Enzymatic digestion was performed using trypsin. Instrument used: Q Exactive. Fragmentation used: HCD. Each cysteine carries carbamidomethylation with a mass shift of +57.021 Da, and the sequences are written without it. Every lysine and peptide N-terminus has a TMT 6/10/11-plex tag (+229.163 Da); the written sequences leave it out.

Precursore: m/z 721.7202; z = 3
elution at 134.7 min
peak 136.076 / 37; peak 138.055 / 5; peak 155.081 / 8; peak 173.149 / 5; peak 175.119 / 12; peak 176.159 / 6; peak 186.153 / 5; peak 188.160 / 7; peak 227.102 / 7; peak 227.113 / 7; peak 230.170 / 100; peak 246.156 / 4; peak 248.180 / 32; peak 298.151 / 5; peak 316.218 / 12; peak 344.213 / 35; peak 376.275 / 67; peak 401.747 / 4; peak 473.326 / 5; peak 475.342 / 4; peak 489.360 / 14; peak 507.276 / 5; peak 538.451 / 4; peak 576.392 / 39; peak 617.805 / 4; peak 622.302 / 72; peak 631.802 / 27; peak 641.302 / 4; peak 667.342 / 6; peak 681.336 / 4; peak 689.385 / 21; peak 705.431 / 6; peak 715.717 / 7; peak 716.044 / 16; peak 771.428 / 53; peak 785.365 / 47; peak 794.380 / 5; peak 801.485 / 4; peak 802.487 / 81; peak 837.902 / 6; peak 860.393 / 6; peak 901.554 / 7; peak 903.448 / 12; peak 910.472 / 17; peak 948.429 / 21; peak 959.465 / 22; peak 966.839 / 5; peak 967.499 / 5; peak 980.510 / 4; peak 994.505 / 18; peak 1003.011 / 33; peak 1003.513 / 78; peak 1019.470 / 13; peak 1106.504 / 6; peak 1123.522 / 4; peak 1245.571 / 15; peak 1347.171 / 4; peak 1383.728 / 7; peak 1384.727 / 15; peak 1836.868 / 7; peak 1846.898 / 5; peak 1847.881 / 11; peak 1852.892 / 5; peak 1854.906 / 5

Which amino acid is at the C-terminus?
K (lysine).

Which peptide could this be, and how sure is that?
NYDYYASRVPESIK 99%

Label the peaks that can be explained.
imm. Y = 136.076 | int. PE = 227.102 | whole tag = 230.170 | a1 = 316.218 | b1 = 344.213 | y1 = 376.275 | y5^2+ = 401.747 | y2 = 489.360 | b2 = 507.276 | y3 = 576.392 | b3 = 622.302 | b8^2+ = 631.802 | b9^2+ = 681.336 | y4 = 705.431 | prec-H2O^3+ = 715.717 | prec-NH3^3+ = 716.044 | y11^2+ = 771.428 | b4 = 785.365 | b11^2+ = 794.380 | y5 = 802.487 | b12^2+ = 837.902 | y6 = 901.554 | y13^2+ = 910.472 | b5 = 948.429 | b6 = 1019.470 | b7 = 1106.504 | b8-NH3 = 1245.571

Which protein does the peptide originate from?
3'(2'),5'-bisphosphate nucleotidase 1 (BPNT1, O95861), residues 290 to 303.

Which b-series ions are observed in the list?
b1, b2, b3, b4, b5, b6, b7, b8, b9, b11 and b12.

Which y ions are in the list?
y1, y2, y3, y4, y5, y6, y11 and y13.

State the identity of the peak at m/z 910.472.
The peak at m/z 910.472 is y13^2+: the last 13 residues (YDYYASRVPESIK), charge 2+.